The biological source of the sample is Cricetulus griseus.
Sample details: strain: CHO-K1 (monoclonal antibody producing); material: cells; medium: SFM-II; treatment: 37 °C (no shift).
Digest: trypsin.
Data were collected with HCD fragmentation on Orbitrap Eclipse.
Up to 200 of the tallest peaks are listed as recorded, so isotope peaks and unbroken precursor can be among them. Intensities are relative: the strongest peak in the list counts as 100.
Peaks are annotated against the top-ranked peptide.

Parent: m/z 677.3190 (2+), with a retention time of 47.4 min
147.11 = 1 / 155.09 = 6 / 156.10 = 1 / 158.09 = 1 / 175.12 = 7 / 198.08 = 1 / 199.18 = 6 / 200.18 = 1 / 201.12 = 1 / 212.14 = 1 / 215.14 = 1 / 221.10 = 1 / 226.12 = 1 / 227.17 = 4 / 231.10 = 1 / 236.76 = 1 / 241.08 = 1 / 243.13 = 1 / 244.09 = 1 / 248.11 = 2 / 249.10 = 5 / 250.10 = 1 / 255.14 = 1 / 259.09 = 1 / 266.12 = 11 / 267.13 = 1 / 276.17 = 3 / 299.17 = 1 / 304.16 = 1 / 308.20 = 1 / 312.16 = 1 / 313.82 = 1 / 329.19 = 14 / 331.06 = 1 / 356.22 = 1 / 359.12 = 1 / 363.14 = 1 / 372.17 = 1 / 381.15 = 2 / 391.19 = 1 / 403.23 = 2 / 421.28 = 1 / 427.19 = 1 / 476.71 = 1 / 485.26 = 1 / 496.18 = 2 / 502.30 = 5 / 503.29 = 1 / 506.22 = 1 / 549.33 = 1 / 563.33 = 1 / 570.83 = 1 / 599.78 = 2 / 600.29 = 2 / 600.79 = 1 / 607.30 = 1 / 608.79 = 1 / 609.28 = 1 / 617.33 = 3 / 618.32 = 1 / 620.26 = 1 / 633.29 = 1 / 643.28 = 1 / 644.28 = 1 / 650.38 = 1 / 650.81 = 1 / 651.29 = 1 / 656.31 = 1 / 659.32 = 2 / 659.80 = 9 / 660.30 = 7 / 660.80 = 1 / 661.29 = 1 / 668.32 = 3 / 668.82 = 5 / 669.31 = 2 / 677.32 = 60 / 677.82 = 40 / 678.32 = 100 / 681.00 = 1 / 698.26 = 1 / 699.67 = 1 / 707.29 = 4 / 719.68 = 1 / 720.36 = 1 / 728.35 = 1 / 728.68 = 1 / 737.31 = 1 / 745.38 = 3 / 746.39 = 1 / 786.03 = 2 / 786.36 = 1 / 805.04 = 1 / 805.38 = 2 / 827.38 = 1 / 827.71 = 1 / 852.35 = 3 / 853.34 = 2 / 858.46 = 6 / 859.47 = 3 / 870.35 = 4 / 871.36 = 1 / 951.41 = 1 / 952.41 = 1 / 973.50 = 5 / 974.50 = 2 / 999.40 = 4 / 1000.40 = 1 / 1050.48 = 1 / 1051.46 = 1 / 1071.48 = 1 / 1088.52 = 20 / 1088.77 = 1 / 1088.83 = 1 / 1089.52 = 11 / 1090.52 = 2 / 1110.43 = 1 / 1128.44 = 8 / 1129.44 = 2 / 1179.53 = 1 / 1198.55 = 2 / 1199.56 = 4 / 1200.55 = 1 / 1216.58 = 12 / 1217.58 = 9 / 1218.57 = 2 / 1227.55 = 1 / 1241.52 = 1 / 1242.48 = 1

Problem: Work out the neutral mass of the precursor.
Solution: (m/z − 1.00728) × 2 = 1352.623 Da.

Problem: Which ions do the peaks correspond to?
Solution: 175.12 y(1); 304.16 y(2); 403.23 y(3); 502.30 y(4); 617.33 y(5); 745.38 y(6); 858.46 y(7); 973.50 y(8); 1088.52 y(9); 1216.58 y(10); 608.79 y(10) 2+; 266.12 b(2); 381.15 b(3); 496.18 b(4); 737.31 b(6); 852.35 b(7); 951.41 b(8); 1050.48 b(9); 1179.53 b(10); 158.09 y(1)-NH3; 728.35 y(6)-NH3; 1071.48 y(9)-NH3; 1199.56 y(10)-NH3; 599.78 y(10)-H2O 2+; 248.11 b(2)-H2O; 249.10 b(2)-NH3; 363.14 b(3)-H2O; 668.32 prec-H2O 2+; 668.82 prec-NH3 2+; 677.32 prec 2+; 244.09 internal QD; 359.12 internal QDD; 250.10 b(2)-NH3 isotope; 267.13 b(2) isotope; 600.29 y(10)-H2O 2+ isotope; 600.79 y(10)-H2O 2+ 2nd isotope; 677.82 prec 2+ isotope; 746.39 y(6) isotope; 859.47 y(7) isotope; 952.41 b(8) isotope; 974.50 y(8) isotope; 1089.52 y(9) isotope; 1090.52 y(9) 2nd isotope; 1200.55 y(10)-NH3 isotope; 1217.58 y(10) isotope; 1218.57 y(10) 2nd isotope

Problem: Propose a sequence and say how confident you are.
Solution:
* HQDDLQDVVER: very strong, 99%
Probably co-isolated: ILEEYSNDDTR (2+), giving 227.17 b(2); 276.17 y(2); 391.19 y(3); 485.26 b(4); 506.22 y(4); 620.26 y(5); 707.29 y(6); 870.35 y(7); 999.40 y(8); 1128.44 y(9); 1241.52 y(10)